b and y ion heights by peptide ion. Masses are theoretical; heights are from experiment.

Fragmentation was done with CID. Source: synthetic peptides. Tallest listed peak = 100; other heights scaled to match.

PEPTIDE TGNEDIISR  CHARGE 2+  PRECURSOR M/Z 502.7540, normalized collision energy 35
[159.076, 7] <b2>
[175.119, 8] <y1>
[262.151, 69] <y2>
[273.119, 11] <b3>
[302.177, 1] <y5²⁺>
[375.235, 95] <y3>
[402.162, 35] <b4>
[423.719, 44] <y7²⁺>
[452.230, 9] <y8²⁺>
[488.319, 47] <y4>
[517.189, 16] <b5>
[603.346, 100] <y5>
[630.273, 25] <b6>
[732.389, 51] <y6>
[743.357, 21] <b7>
[830.389, 6] <b8>
[846.432, 38] <y7>
[903.453, 10] <y8>

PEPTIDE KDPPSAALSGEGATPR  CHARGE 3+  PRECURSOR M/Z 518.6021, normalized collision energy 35
[171.095, 1] <b3²⁺>
[175.119, 3] <y1>
[187.113, 3] <y3²⁺>
[244.129, 7] <b2>
[251.143, 1] <y5²⁺>
[263.137, 1] <b5²⁺>
[272.172, 56] <y2>
[315.664, 4] <y6²⁺>
[334.174, 11] <b7²⁺>
[341.182, 4] <b3>
[344.175, 7] <y7²⁺>
[373.219, 83] <y3>
[387.691, 19] <y8²⁺>
[390.716, 32] <b8²⁺>
[434.232, 64] <b9²⁺>
[438.235, 1] <b4>
[444.233, 41] <y9²⁺>
[444.257, 41] <y4>
[462.743, 16] <b10²⁺>
[479.751, 2] <y10²⁺>
[501.278, 100] <y5>
[525.267, 2] <b5>
[527.264, 39] <b11²⁺>
[555.775, 31] <b12²⁺>
[558.786, 1] <y12²⁺>
[591.293, 70] <b13²⁺>
[596.304, 10] <b6>
[607.312, 1] <y13²⁺>
[630.321, 25] <y6>
[641.817, 96] <b14²⁺>
[655.839, 7] <y14²⁺>
[667.341, 35] <b7>
[687.342, 55] <y7>
[690.344, 2] <b15²⁺>
[713.352, 3] <y15²⁺>
[774.374, 34] <y8>
[780.425, 23] <b8>
[867.457, 8] <b9>
[887.458, 2] <y9>
[924.479, 5] <b10>
[958.495, 1] <y10>
[1053.521, 7] <b11>
[1110.543, 1] <b12>
[1181.580, 1] <b13>

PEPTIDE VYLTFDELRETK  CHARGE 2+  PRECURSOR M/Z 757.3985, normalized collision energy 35
[248.160, 13] <y2>
[263.139, 25] <b2>
[376.223, 10] <b3>
[377.203, 4] <y3>
[388.219, 2] <y6²⁺>
[445.733, 1] <y7²⁺>
[477.271, 11] <b4>
[519.267, 6] <y8²⁺>
[533.304, 17] <y4>
[569.791, 35] <y9²⁺>
[624.339, 3] <b5>
[626.333, 100] <y10²⁺>
[633.822, 2] <b10²⁺>
[646.388, 25] <y5>
[684.346, 3] <b11²⁺>
[707.864, 40] <y11²⁺>
[739.366, 24] <b6>
[775.431, 55] <y6>
[868.409, 3] <b7>
[890.458, 47] <y7>
[981.493, 2] <b8>
[1037.526, 56] <y8>
[1137.594, 14] <b9>
[1138.574, 75] <y9>
[1251.658, 33] <y10>
[1266.636, 49] <b10>
[1367.684, 17] <b11>
[1414.721, 1] <y11>

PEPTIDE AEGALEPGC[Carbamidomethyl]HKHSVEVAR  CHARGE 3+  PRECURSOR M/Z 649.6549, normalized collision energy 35
[201.087, 2] <b2>
[237.637, 1] <y4²⁺>
[246.156, 1] <y2>
[258.108, 4] <b3>
[287.171, 1] <y5²⁺>
[329.146, 4] <b4>
[345.224, 1] <y3>
[399.217, 4] <y7²⁺>
[442.230, 3] <b5>
[463.264, 1] <y8²⁺>
[474.267, 1] <y4>
[511.722, 1] <b10²⁺>
[531.794, 2] <y9²⁺>
[571.272, 10] <b6>
[573.336, 2] <y5>
[575.769, 1] <b11²⁺>
[611.809, 1] <y10²⁺>
[640.320, 14] <y11²⁺>
[644.299, 1] <b12²⁺>
[660.367, 3] <y6>
[668.325, 1] <b7>
[687.815, 2] <b13²⁺>
[688.846, 100] <y12²⁺>
[725.346, 1] <b8>
[737.349, 1] <b14²⁺>
[753.368, 23] <y13²⁺>
[797.426, 4] <y7>
[801.870, 2] <b15²⁺>
[809.910, 39] <y14²⁺>
[845.428, 4] <y15²⁺>
[851.404, 1] <b16²⁺>
[873.939, 53] <y16²⁺>
[885.377, 1] <b9>
[886.923, 1] <b17²⁺>
[925.521, 1] <y8>
[1022.436, 1] <b10>
[1062.580, 1] <y9>
[1150.531, 1] <b11>
[1374.622, 1] <b13>
[1376.685, 1] <y12>

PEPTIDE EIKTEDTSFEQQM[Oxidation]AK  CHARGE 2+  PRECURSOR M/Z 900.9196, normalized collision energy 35
[365.185, 6] <y3>
[371.229, 4] <b3>
[409.201, 1] <b7²⁺>
[449.210, 1] <y7²⁺>
[472.277, 8] <b4>
[493.244, 8] <y4>
[526.251, 1] <b9²⁺>
[543.250, 1] <y9²⁺>
[600.764, 1] <y10²⁺>
[601.319, 11] <b5>
[621.302, 22] <y5>
[654.801, 2] <b11²⁺>
[665.285, 1] <y11²⁺>
[715.809, 3] <y12²⁺>
[716.346, 41] <b6>
[750.345, 27] <y6>
[779.856, 97] <y13²⁺>
[792.348, 3] <b13²⁺>
[817.394, 8] <b7>
[827.867, 9] <b14²⁺>
[836.398, 47] <y14²⁺>
[897.413, 1] <y7>
[904.426, 1] <b8>
[984.445, 43] <y8>
[1051.494, 6] <b9>
[1085.493, 100] <y9>
[1180.537, 11] <b10>
[1200.520, 50] <y10>
[1308.595, 7] <b11>
[1329.563, 31] <y11>
[1430.610, 61] <y12>
[1436.654, 6] <b12>
[1558.705, 3] <y13>
[1583.689, 4] <b13>
[1654.726, 5] <b14>
[1671.789, 1] <y14>

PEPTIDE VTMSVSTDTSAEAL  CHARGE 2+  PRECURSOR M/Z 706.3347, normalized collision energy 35
[201.123, 1] <b2>
[203.139, 4] <y2>
[332.164, 7] <b3>
[332.182, 7] <y3>
[403.219, 5] <y4>
[419.196, 7] <b4>
[490.251, 16] <y5>
[518.264, 55] <b5>
[591.298, 30] <y6>
[605.296, 55] <b6>
[706.325, 1] <y7>
[706.344, 1] <b7>
[807.373, 18] <y8>
[821.371, 12] <b8>
[894.405, 100] <y9>
[922.419, 19] <b9>
[993.474, 13] <y10>
[1009.451, 9] <b10>
[1080.488, 24] <b11>
[1080.505, 24] <y11>
[1209.530, 63] <b12>
[1211.546, 2] <y12>
[1280.568, 17] <b13>
[1312.594, 1] <y13>

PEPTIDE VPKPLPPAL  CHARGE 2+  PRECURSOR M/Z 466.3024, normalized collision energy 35
[132.102, 1] <y1>
[197.128, 6] <b2>
[203.139, 2] <y2>
[268.184, 1] <b5²⁺>
[300.192, 10] <y3>
[316.710, 3] <b6²⁺>
[325.223, 18] <b3>
[365.237, 13] <b7²⁺>
[368.242, 1] <y7²⁺>
[397.245, 49] <y4>
[400.755, 63] <b8²⁺>
[416.768, 100] <y8²⁺>
[422.276, 2] <b4>
[510.329, 1] <y5>
[535.360, 34] <b5>
[607.381, 27] <y6>
[632.413, 12] <b6>
[729.466, 1] <b7>
[735.476, 13] <y7>
[800.503, 12] <b8>
[832.529, 10] <y8>

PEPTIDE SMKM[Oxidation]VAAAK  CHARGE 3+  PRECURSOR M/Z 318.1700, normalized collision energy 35
[145.097, 2] <y3²⁺>
[147.113, 12] <y1>
[174.091, 1] <b3²⁺>
[180.616, 5] <y4²⁺>
[218.150, 7] <y2>
[219.080, 12] <b2>
[230.150, 3] <y5²⁺>
[247.609, 5] <b4²⁺>
[289.187, 100] <y3>
[297.143, 69] <b5²⁺>
[303.668, 3] <y6²⁺>
[332.661, 35] <b6²⁺>
[347.175, 7] <b3>
[360.224, 43] <y4>
[367.715, 78] <y7²⁺>
[368.180, 32] <b7²⁺>
[403.699, 6] <b8²⁺>
[433.235, 22] <y8²⁺>
[459.293, 7] <y5>
[494.210, 5] <b4>
[593.279, 8] <b5>
[606.328, 1] <y6>
[664.316, 1] <b6>